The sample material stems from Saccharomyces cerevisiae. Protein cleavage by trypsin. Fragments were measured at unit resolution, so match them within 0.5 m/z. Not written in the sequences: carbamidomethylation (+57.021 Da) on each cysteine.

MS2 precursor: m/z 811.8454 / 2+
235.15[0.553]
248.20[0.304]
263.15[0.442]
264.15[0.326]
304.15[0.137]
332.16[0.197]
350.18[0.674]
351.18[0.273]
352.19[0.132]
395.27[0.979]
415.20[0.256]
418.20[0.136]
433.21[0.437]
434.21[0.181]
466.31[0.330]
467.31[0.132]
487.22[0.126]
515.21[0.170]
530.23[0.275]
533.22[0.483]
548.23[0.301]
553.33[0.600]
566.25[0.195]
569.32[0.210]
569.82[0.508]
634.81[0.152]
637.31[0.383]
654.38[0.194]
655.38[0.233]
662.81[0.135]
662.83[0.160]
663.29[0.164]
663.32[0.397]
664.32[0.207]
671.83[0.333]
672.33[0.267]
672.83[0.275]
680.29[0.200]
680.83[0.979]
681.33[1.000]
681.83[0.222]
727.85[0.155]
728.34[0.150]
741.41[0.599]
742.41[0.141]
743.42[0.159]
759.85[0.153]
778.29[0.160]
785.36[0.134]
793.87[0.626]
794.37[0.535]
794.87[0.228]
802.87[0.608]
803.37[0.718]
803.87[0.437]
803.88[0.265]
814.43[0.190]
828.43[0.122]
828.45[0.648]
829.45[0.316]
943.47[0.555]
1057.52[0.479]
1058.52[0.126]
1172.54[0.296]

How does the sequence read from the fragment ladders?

For precursor m/z 811.8454 and charge 2+: neutral mass 1621.676 Da.

Start at 19.018 (water plus a proton) and follow the y series from the C-terminus:
y2 248.20: +229.18 = tentatively D + N, or K/Q + T, order unknown
y3 395.27: +147.07 = F
y4 466.31: +71.04 = A
y5 553.33: +87.02 = S
y6 654.38: +101.05 = T
y7 741.41: +87.03 = S
y8 828.45: +87.04 = S
y9 943.47: +115.02 = D
y10 1057.52: +114.05 = N
y11 1172.54: +115.02 = D
Step from the last y ion to MH+: 450.14 = an unread stretch

b ladder (N-terminus first), start = proton (1.007):
b2 263.15: +262.14 = tentatively D + F, or D + M(+15.99), or M + M, or V + Y, order unknown
b3 350.18: +87.03 = S
b5 566.25: +216.07 = tentatively D + T, or E + S, order unknown
b6 680.29: +114.04 = N

From b 350.18, y 1172.54 and the neutral mass: 100.97 = T

That gives [262.14]STDNDSSTSAF[229.18]; these steps do not settle the rest.

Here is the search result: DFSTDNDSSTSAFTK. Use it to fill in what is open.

The gap of 262.14 is DF, calculated 262.095.
The gap of 229.18 is TK, calculated 229.143.
The whole peptide comes to 1621.674 Da, against 1621.676 measured.

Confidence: very high
Peak assignments:
235.15,a2
248.20,y2
263.15,b2
332.16,b3-H2O
350.18,b3
395.27,y3
433.21,b4-H2O
466.31,y4
467.31,y4 13C
548.23,b5-H2O
553.33,y5
566.25,b5
637.31,y12++ or y6-NH3
654.38,y6
663.29,b6-NH3
680.29,b6
680.83,y13++
741.41,y7
742.41,y7 13C
778.29,b7-NH3
802.87,prec-H2O++
828.45,y8
829.45,y8 13C
943.47,y9
1057.52,y10
1058.52,y10 13C
1172.54,y11